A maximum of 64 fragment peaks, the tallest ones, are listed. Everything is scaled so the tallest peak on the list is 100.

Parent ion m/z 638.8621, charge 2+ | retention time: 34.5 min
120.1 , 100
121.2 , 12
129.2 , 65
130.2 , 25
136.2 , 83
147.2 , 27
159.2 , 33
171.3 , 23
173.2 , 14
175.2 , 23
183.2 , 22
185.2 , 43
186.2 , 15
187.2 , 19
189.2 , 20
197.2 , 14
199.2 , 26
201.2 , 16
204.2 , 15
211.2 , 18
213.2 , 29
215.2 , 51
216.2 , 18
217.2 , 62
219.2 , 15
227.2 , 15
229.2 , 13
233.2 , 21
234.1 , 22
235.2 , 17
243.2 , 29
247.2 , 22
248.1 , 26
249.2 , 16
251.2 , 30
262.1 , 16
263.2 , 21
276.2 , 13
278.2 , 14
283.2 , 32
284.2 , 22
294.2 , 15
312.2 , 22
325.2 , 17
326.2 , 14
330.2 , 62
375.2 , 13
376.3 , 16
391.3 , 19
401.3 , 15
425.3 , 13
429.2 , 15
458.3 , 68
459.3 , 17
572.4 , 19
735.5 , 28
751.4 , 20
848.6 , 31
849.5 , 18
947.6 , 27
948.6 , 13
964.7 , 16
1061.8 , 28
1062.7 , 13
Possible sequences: {"TDIVIYNPITK": "near certain"}
PTMs: none
Molecular formula: C59H97N13O18
Theoretical neutral mass: 1275.7075 Da
Share of listed intensity explained: 39%
Taxon: Apis mellifera
Peak assignments:
120.1 , 100 unassigned
121.2 , 12 unassigned
129.2 , 65 y1-H2O
130.2 , 25 unassigned
136.2 , 83 Imm-Y
147.2 , 27 y1
159.2 , 33 unassigned
171.3 , 23 unassigned
173.2 , 14 unassigned
175.2 , 23 unassigned
183.2 , 22 unassigned
185.2 , 43 unassigned
186.2 , 15 unassigned
187.2 , 19 unassigned
189.2 , 20 a2
197.2 , 14 unassigned
199.2 , 26 b2-H2O
201.2 , 16 unassigned
204.2 , 15 unassigned
211.2 , 18 unassigned
213.2 , 29 unassigned
215.2 , 51 unassigned
216.2 , 18 unassigned
217.2 , 62 b2
219.2 , 15 unassigned
227.2 , 15 unassigned
229.2 , 13 unassigned
233.2 , 21 unassigned
234.1 , 22 unassigned
235.2 , 17 unassigned
243.2 , 29 unassigned
247.2 , 22 unassigned
248.1 , 26 y2
249.2 , 16 unassigned
251.2 , 30 unassigned
262.1 , 16 unassigned
263.2 , 21 unassigned
276.2 , 13 unassigned
278.2 , 14 unassigned
283.2 , 32 unassigned
284.2 , 22 unassigned
294.2 , 15 unassigned
312.2 , 22 b3-H2O
325.2 , 17 unassigned
326.2 , 14 unassigned
330.2 , 62 b3
375.2 , 13 unassigned
376.3 , 16 unassigned
391.3 , 19 unassigned
401.3 , 15 a4
425.3 , 13 unassigned
429.2 , 15 b4
458.3 , 68 y4
459.3 , 17 y4+i
572.4 , 19 y5
735.5 , 28 y6
751.4 , 20 unassigned
848.6 , 31 y7
849.5 , 18 y7+i
947.6 , 27 y8
948.6 , 13 y8+i
964.7 , 16 unassigned
1061.8 , 28 unassigned
1062.7 , 13 unassigned

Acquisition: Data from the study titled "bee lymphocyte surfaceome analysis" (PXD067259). The sample is from Apis mellifera. Proteins were subjected to digestion with trypsin. Note that the data were acquired on Orbitrap Exploris 240 with HCD fragmentation. Fragments were measured at unit resolution, so match them within 0.5 m/z.